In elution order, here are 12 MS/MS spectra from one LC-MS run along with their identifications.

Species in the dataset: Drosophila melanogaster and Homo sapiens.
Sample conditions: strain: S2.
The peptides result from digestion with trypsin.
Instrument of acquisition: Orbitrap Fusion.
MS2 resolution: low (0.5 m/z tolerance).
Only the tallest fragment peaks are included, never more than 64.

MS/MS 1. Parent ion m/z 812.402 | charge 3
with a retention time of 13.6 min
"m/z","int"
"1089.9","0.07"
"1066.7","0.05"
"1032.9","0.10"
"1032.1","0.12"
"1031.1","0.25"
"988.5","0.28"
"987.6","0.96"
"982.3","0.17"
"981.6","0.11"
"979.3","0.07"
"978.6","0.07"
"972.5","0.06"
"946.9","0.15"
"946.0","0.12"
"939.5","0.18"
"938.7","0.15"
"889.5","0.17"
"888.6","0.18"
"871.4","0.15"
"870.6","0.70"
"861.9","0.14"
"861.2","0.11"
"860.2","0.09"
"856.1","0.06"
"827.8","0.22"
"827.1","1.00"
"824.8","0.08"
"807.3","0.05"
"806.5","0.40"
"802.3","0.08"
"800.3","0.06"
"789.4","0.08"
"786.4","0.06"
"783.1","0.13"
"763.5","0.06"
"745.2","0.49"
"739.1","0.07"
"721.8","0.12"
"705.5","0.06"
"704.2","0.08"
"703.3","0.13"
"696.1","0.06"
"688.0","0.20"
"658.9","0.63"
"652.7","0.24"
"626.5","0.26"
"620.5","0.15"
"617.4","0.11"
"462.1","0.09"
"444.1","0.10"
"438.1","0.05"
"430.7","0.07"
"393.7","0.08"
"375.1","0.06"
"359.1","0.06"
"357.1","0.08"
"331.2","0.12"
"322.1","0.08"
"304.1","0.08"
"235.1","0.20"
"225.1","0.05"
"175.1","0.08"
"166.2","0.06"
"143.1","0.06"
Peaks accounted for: 175.1 -> y(1); 304.1 -> b(3); 357.1 -> b(4)-H2O; 359.1 -> y(3); 375.1 -> b(4); 393.7 -> y(7)²⁺; 444.1 -> b(5)-H2O; 462.1 -> b(5); 626.5 -> y(18)³⁺; 658.9 -> y(19)³⁺; 688.0 -> y(20)³⁺; 696.1 -> b(7); 721.8 -> y(14)²⁺; 745.2 -> y(22)³⁺; 786.4 -> y(7); 806.5 -> parent-H2O³⁺; 827.1 -> y(16)²⁺; 870.6 -> y(17)²⁺; 972.5 -> y(9); 978.6 -> y(19)-H2O²⁺; 987.6 -> y(19)²⁺; 1031.1 -> y(20)²⁺; 1066.7 -> y(21)²⁺
Leading candidate: SDTASPHSPLPASSQVSPSSRPSR (confidence 90%)
Explained intensity: 56%
Protein: SD06626p (Chro, Q8T9D1)
Protein positions: 300-323

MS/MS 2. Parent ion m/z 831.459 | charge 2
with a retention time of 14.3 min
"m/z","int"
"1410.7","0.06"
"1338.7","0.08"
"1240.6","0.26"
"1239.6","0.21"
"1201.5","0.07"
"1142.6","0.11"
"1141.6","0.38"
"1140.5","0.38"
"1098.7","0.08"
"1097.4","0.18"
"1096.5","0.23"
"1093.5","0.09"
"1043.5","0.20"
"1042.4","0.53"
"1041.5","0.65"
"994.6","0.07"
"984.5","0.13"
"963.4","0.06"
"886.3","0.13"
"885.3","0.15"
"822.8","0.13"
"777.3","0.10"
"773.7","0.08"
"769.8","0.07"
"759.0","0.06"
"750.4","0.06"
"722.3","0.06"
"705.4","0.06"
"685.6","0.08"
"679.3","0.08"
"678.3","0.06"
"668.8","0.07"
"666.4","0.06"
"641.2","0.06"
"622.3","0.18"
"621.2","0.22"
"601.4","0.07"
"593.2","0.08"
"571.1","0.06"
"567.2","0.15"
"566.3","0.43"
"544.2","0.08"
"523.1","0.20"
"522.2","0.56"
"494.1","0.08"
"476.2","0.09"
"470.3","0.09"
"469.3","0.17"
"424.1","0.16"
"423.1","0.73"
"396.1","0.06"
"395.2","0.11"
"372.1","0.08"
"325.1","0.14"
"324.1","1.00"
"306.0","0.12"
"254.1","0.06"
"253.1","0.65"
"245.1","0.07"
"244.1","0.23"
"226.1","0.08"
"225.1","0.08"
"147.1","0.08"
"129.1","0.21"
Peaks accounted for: 147.1 -> y(1); 225.1 -> a(2); 253.1 -> b(2); 306.0 -> b(3)-H2O; 324.1 -> b(3); 372.1 -> y(3); 395.2 -> a(4); 423.1 -> b(4); 424.1 -> b(4) M+1; 469.3 -> y(4); 494.1 -> a(5); 522.2 -> b(5); 523.1 -> b(5) M+1; 566.3 -> y(5); 567.2 -> y(5) M+1; 593.2 -> a(6); 621.2 -> b(6); 678.3 -> b(7); 722.3 -> y(6); 777.3 -> b(8); 885.3 -> y(7); 984.5 -> y(8); 1041.5 -> y(9); 1042.4 -> y(9) M+1; 1096.5 -> b(10); 1097.4 -> b(10) M+1; 1140.5 -> y(10); 1239.6 -> y(11); 1338.7 -> y(12)
Leading candidate: DHAVVVGVYRPPPKQ (confidence 99%)
Explained intensity: 67%
Protein: rRNA 2'-O-methyltransferase fibrillarin (Fib, Q9W1V3)
Protein positions: 330-344

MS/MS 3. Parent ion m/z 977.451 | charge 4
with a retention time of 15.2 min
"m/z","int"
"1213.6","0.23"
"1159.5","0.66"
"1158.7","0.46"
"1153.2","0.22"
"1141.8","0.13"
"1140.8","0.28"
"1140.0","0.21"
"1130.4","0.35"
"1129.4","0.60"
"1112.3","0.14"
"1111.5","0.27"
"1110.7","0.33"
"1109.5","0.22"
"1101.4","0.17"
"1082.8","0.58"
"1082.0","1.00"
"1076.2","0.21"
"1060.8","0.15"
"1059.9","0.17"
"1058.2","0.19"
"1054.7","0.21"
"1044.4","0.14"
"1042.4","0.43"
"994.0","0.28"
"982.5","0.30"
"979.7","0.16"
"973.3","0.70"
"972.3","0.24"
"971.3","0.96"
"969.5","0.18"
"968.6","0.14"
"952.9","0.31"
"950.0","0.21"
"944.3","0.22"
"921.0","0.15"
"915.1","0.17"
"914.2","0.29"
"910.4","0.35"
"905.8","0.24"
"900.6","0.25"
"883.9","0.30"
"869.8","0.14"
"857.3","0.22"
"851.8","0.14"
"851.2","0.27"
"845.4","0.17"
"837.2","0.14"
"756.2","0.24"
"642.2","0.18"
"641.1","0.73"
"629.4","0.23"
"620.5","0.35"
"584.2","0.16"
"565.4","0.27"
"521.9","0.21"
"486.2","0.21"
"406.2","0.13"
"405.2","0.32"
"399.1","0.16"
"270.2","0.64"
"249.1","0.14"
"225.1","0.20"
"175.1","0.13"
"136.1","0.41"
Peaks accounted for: 136.1 -> immonium Y; 175.1 -> y(1); 270.2 -> b(3); 399.1 -> y(3); 486.2 -> y(11)²⁺; 521.9 -> y(12)²⁺; 565.4 -> y(13)²⁺; 584.2 -> y(6); 629.4 -> y(14)²⁺; 641.1 -> y(7); 642.2 -> y(7) M+1; 756.2 -> y(8); 851.2 -> b(25)³⁺; 857.3 -> y(9); 900.6 -> b(17)²⁺; 914.2 -> y(10); 915.1 -> y(10) M+1; 944.3 -> b(10)-H2O or y(29)-H2O³⁺; 971.3 -> y(11); 972.3 -> y(11) M+1; 979.7 -> b(29)³⁺ or y(22)-H2O²⁺; 982.5 -> y(30)³⁺; 1042.4 -> y(12); 1054.7 -> y(23)²⁺; 1082.0 -> y(33)³⁺; 1110.7 -> y(24)²⁺ or y(34)³⁺; 1129.4 -> y(13); 1130.4 -> y(13) M+1; 1140.0 -> y(35)³⁺; 1158.7 -> y(36)³⁺
Leading candidate: VGLYGSSPSNPHPQQHLMSSSTGSNVQSAGGTDGGGASHR (confidence 99%)
Explained intensity: 55%
Protein: La-related protein Larp4B (Larp4B, Q9I7T7)
Protein positions: 855-894

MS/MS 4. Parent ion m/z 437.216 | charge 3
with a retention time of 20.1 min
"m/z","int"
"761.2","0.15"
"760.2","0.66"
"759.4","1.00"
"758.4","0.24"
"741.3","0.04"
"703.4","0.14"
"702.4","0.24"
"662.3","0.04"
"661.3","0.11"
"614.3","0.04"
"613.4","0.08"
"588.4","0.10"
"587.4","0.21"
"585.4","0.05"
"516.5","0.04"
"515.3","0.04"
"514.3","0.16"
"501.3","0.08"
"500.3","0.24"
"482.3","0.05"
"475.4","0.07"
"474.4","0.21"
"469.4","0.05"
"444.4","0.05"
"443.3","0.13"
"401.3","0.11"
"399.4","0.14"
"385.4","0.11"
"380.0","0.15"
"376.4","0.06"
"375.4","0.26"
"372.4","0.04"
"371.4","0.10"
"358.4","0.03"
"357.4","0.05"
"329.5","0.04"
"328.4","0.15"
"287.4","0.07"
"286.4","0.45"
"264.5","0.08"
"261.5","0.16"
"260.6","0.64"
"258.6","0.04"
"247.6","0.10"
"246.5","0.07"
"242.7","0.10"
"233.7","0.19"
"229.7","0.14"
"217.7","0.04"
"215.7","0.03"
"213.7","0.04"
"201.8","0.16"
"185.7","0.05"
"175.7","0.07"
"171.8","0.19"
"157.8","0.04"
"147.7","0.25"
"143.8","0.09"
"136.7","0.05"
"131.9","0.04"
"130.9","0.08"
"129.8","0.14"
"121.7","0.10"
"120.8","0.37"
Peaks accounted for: 380.0 -> y(6)²⁺; 399.4 -> y(3); 514.3 -> y(4); 515.3 -> y(4) M+1; 661.3 -> y(5); 662.3 -> y(5) M+1; 758.4 -> y(6)
Leading candidate: FLQYPFDSHR (confidence 90%)
Explained intensity: 10%
Protein: RNA polymerase II-associated factor 1 homolog (atms, Q9VN55)
Protein positions: 47-56

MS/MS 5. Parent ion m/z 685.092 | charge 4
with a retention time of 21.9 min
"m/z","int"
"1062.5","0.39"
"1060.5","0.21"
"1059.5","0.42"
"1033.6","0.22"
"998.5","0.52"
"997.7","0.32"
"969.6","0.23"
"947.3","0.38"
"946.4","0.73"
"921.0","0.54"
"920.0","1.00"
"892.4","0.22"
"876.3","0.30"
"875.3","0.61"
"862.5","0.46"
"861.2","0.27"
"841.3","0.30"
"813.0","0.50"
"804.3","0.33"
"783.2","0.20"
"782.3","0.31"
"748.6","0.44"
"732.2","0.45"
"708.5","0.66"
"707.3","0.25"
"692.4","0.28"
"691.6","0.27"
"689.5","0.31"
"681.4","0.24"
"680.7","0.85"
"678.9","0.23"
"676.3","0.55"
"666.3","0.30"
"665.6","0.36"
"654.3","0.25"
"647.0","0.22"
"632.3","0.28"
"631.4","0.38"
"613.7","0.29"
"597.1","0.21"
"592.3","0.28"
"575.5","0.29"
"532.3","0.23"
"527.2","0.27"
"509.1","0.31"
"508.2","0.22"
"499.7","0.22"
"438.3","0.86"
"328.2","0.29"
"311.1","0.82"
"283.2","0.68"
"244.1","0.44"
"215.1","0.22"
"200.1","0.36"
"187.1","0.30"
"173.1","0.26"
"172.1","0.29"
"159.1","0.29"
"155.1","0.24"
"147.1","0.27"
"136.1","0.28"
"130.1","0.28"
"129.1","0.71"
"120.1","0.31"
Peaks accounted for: 120.1 -> immonium F; 129.1 -> y(1)-H2O; 147.1 -> y(1); 172.1 -> a(2); 200.1 -> b(2); 244.1 -> y(2); 328.2 -> b(3); 438.3 -> y(8)²⁺; 527.2 -> b(5)-NH3; 575.5 -> y(15)³⁺; 592.3 -> y(5); 597.1 -> b(6)-H2O; 647.0 -> y(17)³⁺; 654.3 -> b(7)-H2O or b(19)³⁺; 680.7 -> parent-H2O⁴⁺; 689.5 -> y(19)³⁺; 707.3 -> y(6); 708.5 -> y(20)³⁺; 732.2 -> y(21)³⁺; 748.6 -> y(13)²⁺; 804.3 -> y(23)³⁺; 813.0 -> y(14)²⁺; 862.5 -> y(15)²⁺; 875.3 -> y(8); 876.3 -> y(8) M+1; 920.0 -> y(16)²⁺; 969.6 -> y(17)²⁺; 1033.6 -> y(19)²⁺; 1062.5 -> y(20)²⁺
Leading candidate: QAQDTAGAGVDVEIKLEHPADFSNPK (confidence 99%)
Explained intensity: 50%
Protein: Paired amphipathic helix protein Sin3a (Sin3A, A0A0B4K765)
Protein positions: 1459-1484

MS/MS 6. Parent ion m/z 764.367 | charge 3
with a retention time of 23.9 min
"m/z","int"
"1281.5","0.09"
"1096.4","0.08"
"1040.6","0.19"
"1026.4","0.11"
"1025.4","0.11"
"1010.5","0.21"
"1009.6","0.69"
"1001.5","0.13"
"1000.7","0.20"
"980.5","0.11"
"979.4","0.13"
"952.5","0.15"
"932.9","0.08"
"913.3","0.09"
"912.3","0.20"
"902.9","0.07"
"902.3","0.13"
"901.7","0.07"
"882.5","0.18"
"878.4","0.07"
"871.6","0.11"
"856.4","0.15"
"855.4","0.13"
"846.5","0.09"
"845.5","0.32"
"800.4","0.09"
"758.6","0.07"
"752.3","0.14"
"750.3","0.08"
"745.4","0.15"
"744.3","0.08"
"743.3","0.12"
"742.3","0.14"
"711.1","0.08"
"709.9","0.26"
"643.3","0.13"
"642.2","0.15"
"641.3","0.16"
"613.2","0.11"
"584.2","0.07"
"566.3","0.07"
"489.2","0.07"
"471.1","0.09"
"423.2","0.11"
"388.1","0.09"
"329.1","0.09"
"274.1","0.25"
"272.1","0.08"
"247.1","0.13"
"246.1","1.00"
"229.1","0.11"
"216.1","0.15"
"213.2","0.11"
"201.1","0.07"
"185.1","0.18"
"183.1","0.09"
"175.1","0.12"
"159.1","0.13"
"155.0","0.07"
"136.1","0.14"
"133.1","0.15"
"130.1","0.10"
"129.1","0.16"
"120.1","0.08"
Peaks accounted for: 120.1 -> immonium F; 133.1 -> a(1); 175.1 -> y(1); 246.1 -> a(2); 274.1 -> b(2); 388.1 -> b(3); 423.2 -> y(3); 489.2 -> b(4); 613.2 -> y(11)²⁺; 641.3 -> y(12)²⁺; 709.9 -> y(13)²⁺; 745.4 -> y(14)²⁺; 752.3 -> y(6); 758.6 -> parent-H2O³⁺; 845.5 -> y(16)²⁺; 855.4 -> b(8)-H2O; 856.4 -> b(8)-NH3; 902.3 -> y(17)²⁺; 912.3 -> y(7); 913.3 -> y(7) M+1; 952.5 -> y(18)²⁺; 1009.6 -> y(19)²⁺; 1025.4 -> y(8); 1096.4 -> y(9); 1281.5 -> y(12)
Leading candidate: C(+57.02)INTIAEAHGGAAIC(+57.02)SLEFTR (confidence 99%)
Explained intensity: 52%
Protein: Cleavage stimulation factor subunit 1 (CstF50, Q9V9V0)
Protein positions: 289-309

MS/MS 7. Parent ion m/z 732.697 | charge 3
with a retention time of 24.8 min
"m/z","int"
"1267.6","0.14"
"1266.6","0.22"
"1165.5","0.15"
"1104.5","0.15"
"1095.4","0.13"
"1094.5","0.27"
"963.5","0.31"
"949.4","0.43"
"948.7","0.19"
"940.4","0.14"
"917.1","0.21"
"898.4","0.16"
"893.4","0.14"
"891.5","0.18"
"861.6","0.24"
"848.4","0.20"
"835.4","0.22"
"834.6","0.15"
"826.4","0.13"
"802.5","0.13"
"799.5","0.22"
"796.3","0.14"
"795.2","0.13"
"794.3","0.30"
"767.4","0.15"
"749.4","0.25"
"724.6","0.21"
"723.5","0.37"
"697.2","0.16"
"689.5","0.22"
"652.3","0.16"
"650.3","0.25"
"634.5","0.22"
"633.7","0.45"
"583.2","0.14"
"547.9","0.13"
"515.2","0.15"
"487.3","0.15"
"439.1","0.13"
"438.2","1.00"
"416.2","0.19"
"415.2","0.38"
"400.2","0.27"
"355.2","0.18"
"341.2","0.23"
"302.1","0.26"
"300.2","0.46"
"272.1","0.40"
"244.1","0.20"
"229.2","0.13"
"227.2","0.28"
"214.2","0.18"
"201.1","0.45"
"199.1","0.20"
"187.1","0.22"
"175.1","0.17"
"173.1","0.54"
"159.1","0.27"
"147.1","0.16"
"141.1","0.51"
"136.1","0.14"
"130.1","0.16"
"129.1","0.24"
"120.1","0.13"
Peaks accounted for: 129.1 -> y(1)-H2O; 147.1 -> y(1); 159.1 -> immonium W; 229.2 -> y(2)-NH3; 272.1 -> a(2); 300.2 -> b(2); 400.2 -> y(4); 415.2 -> b(3); 515.2 -> y(5); 652.3 -> y(6) or b(11)²⁺; 723.5 -> y(7); 724.6 -> y(7) M+1; 794.3 -> y(8); 795.2 -> y(8) M+1; 799.5 -> y(15)²⁺; 835.4 -> y(16)²⁺; 891.5 -> y(17)²⁺; 893.4 -> y(9); 949.4 -> y(18)²⁺
Leading candidate: LWDLASDQVM(+15.99)QVAAHDGPVK (confidence 99%)
Explained intensity: 32%
Protein: Protein Rae1 (Rae1, Q9W2E7)
Protein positions: 94-113

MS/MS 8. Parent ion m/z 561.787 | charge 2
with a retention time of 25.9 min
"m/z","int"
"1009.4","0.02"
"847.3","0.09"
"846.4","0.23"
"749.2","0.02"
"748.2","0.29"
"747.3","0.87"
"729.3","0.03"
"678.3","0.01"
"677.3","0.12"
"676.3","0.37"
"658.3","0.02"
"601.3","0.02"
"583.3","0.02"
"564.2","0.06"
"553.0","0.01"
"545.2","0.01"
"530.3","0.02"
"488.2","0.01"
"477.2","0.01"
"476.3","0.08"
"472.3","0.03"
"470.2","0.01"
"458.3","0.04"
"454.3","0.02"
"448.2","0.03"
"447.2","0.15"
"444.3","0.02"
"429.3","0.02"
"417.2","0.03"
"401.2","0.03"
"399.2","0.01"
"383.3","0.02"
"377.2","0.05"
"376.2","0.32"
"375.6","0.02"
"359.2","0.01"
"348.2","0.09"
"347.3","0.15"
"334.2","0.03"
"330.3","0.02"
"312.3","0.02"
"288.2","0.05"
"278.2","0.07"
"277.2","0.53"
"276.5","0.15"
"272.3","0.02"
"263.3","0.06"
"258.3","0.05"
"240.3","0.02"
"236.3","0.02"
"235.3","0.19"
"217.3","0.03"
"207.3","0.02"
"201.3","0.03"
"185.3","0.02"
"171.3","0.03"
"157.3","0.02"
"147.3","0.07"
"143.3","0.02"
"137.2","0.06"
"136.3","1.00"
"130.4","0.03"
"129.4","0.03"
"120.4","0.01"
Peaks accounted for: 136.3 -> immonium Y; 147.3 -> y(1); 258.3 -> y(2)-H2O; 277.2 -> b(2); 347.3 -> y(3); 376.2 -> b(3); 377.2 -> b(3) M+1; 447.2 -> b(4); 448.2 -> b(4) M+1; 458.3 -> y(4)-H2O; 476.3 -> y(4); 477.2 -> y(4) M+1; 676.3 -> y(6); 677.3 -> y(6) M+1; 729.3 -> y(7)-H2O; 747.3 -> y(7); 748.2 -> y(7) M+1; 846.4 -> y(8)
Leading candidate: (+42.01)-AYVALSEAEK (confidence 99%)
Explained intensity: 73%
Protein: Ribosomal RNA-processing protein 42 (Rrp42, Q29QQ9)
Protein positions: 2-11

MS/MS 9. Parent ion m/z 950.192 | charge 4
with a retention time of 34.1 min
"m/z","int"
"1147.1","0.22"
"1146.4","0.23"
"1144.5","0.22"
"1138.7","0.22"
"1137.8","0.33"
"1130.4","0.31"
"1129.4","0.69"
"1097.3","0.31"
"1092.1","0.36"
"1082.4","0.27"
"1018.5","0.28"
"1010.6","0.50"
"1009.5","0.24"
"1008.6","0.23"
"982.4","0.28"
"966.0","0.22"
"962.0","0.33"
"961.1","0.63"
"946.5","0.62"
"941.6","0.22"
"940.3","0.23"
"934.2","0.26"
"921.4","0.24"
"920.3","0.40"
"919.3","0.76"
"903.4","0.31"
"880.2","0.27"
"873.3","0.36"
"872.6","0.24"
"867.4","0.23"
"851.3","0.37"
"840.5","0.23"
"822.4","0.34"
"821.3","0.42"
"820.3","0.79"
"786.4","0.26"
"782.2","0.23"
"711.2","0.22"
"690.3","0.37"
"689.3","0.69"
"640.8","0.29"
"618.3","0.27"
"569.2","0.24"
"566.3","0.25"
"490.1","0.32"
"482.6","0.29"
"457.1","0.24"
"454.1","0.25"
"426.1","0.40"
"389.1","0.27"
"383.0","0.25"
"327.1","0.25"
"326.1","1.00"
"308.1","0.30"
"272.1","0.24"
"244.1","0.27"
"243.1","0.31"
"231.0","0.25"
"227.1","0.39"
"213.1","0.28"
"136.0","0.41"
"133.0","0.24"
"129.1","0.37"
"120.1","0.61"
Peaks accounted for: 120.1 -> immonium F; 136.0 -> immonium Y; 213.1 -> b(2)-H2O; 231.0 -> b(2); 389.1 -> y(3); 454.1 -> b(4)-H2O; 490.1 -> y(4); 569.2 -> b(5)-H2O; 618.3 -> y(5); 689.3 -> y(6); 690.3 -> y(6) M+1; 820.3 -> y(7); 821.3 -> y(7) M+1; 919.3 -> y(8); 920.3 -> y(8) M+1; 961.1 -> y(17)²⁺; 1010.6 -> y(18)²⁺; 1018.5 -> y(9); 1092.1 -> y(19)²⁺
Leading candidate: ETIQDFNTMFNNC(+57.02)YVYNKPGEDVVVMAQTLEK (confidence 90%)
Explained intensity: 37%
Protein: Homeotic protein female sterile (fs(1)h, P13709)
Protein positions: 100-131

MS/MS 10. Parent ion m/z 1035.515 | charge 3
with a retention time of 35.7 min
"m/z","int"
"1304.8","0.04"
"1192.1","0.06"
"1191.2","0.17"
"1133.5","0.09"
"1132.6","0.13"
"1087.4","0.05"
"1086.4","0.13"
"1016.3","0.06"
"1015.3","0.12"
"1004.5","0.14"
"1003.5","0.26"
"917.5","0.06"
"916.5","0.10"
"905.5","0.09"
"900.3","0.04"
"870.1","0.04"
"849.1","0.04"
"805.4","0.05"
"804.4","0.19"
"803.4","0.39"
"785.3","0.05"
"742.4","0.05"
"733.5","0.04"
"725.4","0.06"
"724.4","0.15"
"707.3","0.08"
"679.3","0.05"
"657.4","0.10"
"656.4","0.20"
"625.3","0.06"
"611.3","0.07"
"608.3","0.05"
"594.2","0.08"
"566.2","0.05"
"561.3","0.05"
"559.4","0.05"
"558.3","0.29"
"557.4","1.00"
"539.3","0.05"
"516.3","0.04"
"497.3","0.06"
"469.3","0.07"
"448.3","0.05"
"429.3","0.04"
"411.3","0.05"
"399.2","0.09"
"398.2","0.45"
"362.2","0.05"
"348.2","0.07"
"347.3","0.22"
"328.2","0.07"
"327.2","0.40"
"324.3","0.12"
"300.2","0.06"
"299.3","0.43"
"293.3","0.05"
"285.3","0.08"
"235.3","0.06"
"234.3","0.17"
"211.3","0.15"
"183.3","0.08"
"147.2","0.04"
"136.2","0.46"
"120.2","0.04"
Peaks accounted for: 120.2 -> immonium F; 136.2 -> immonium Y; 147.2 -> y(1); 234.3 -> y(2); 299.3 -> a(2); 327.2 -> b(2); 347.3 -> y(3); 398.2 -> b(3); 399.2 -> b(3) M+1; 469.3 -> a(4); 497.3 -> b(4); 539.3 -> y(5)-H2O; 557.4 -> y(5); 558.3 -> y(5) M+1; 594.2 -> b(5)-NH3; 611.3 -> b(5); 656.4 -> y(6); 657.4 -> y(6) M+1; 707.3 -> b(6)-NH3; 724.4 -> b(6); 725.4 -> b(6) M+1; 803.4 -> y(7); 804.4 -> y(7) M+1; 905.5 -> b(16)²⁺; 916.5 -> y(8); 1003.5 -> y(9); 1004.5 -> y(9) M+1; 1132.6 -> y(10); 1133.5 -> y(10) M+1; 1191.2 -> y(21)²⁺; 1304.8 -> y(23)²⁺
Leading candidate: YYAVNIPLRDGMDDDAYESIFVPIISK (confidence 99%)
Explained intensity: 75%

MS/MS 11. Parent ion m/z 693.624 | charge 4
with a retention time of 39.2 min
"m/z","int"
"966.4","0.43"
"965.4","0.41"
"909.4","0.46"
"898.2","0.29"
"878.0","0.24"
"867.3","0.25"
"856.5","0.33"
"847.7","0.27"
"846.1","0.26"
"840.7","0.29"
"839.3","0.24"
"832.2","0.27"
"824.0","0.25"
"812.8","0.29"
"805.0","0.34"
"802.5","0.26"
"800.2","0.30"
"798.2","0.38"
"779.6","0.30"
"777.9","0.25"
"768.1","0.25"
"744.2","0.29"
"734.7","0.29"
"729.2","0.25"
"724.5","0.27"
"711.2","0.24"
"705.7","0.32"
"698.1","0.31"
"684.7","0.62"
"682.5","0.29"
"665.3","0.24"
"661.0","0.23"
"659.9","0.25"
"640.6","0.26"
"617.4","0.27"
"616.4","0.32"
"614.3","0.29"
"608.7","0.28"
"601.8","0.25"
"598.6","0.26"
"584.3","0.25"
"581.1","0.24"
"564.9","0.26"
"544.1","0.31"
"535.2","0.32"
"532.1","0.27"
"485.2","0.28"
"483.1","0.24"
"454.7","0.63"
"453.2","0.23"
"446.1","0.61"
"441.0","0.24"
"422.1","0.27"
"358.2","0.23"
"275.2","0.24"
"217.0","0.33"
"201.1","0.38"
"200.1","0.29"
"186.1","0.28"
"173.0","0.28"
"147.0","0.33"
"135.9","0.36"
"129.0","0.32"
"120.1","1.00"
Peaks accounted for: 120.1 -> immonium F; 129.0 -> y(1)-H2O; 147.0 -> y(1); 275.2 -> y(3); 454.7 -> y(8)²⁺; 535.2 -> y(5); 798.2 -> b(14)²⁺; 847.7 -> y(15)²⁺; 965.4 -> y(9)
Leading candidate: DAGLEHLDKVFQLQLVGPFEFLAGK (confidence 90%)
Explained intensity: 19%
Protein: Histone PARylation factor 1-like (CG1218, Q9VNI3)
Protein positions: 165-189

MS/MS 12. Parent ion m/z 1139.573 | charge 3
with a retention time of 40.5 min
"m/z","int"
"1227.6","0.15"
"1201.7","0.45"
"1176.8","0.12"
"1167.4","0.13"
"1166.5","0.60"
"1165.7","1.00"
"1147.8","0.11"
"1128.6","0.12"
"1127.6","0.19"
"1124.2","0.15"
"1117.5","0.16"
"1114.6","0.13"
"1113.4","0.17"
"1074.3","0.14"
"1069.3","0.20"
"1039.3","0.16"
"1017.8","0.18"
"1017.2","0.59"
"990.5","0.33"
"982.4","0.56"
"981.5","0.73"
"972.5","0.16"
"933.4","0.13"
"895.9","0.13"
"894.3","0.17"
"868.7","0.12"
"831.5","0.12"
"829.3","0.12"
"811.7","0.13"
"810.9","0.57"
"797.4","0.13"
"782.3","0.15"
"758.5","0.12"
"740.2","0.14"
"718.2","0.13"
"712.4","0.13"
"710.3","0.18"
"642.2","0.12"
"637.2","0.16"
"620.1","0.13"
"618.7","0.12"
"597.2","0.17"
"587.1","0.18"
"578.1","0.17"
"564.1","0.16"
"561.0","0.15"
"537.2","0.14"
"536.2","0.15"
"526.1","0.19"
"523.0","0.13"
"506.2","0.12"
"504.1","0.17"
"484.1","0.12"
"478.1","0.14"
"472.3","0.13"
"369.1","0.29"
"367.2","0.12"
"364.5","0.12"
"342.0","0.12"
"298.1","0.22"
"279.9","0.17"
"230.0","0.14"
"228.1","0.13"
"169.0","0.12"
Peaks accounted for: 228.1 -> y(2)-H2O; 536.2 -> b(5)-H2O; 810.9 -> y(14)²⁺; 933.4 -> y(16)²⁺; 972.5 -> y(8)-H2O or y(17)-H2O²⁺; 981.5 -> y(17)²⁺; 990.5 -> y(8); 1017.2 -> y(18)²⁺; 1117.5 -> y(20)²⁺; 1127.6 -> y(9); 1128.6 -> y(9) M+1; 1165.7 -> y(21)²⁺
Leading candidate: TMTGYVTDFAPSIAPMIPALIVHC(+57.02)VNEIEAR (confidence 90%)
Explained intensity: 33%
Protein: Rac GTPase-activating protein 1 (tum, Q9N9Z9)
Protein positions: 378-408